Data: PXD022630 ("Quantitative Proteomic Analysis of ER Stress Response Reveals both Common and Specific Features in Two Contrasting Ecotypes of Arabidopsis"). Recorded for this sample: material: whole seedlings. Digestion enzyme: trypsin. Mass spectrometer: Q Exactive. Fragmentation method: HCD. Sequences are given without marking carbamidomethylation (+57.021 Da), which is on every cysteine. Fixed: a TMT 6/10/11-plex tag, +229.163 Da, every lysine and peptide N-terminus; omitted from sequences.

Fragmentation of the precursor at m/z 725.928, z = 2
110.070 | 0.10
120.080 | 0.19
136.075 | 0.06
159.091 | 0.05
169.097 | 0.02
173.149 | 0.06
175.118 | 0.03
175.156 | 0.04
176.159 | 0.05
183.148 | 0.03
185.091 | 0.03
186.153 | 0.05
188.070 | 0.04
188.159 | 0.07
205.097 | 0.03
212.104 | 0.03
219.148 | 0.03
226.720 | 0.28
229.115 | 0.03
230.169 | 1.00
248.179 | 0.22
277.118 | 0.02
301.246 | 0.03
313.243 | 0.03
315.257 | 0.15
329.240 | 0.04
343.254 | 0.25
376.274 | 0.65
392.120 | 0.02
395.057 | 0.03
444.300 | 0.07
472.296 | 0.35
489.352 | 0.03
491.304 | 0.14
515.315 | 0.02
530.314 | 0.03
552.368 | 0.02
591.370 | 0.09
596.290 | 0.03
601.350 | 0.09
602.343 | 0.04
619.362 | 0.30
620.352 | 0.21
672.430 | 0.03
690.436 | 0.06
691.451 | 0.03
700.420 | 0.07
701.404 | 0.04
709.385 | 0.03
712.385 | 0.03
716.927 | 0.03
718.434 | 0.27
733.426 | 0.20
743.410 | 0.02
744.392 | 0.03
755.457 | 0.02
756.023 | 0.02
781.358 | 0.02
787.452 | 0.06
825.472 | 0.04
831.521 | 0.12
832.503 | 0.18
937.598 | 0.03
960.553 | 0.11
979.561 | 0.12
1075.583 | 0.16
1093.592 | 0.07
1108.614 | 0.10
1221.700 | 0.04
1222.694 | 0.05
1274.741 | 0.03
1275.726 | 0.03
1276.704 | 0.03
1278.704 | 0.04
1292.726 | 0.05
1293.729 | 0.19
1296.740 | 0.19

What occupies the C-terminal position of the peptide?
K, lysine.

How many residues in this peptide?
A total of 8 residues.

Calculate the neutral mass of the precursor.
Subtract 1.00728 from the m/z and multiply the result by 2: 1449.841 Da.

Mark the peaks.
imm. F = 120.080, tag ion = 230.169, int(EF) = 277.118, a1 = 315.257, b1 = 343.254, y1 = 376.274, a2 = 444.300, b2 = 472.296, y2 = 491.304, a3 = 591.370, b3-H2O = 601.350, y3-H2O = 602.343, b3 = 619.362, y3 = 620.352, a4 = 690.436, b4-H2O = 700.420, p-H2O++ = 716.927, b4 = 718.434, y4 = 733.426, b5 = 831.521, y5 = 832.503, b6 = 960.553, y6 = 979.561, b7 = 1075.583, y7 = 1108.614

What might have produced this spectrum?
LEFVLEDK 99%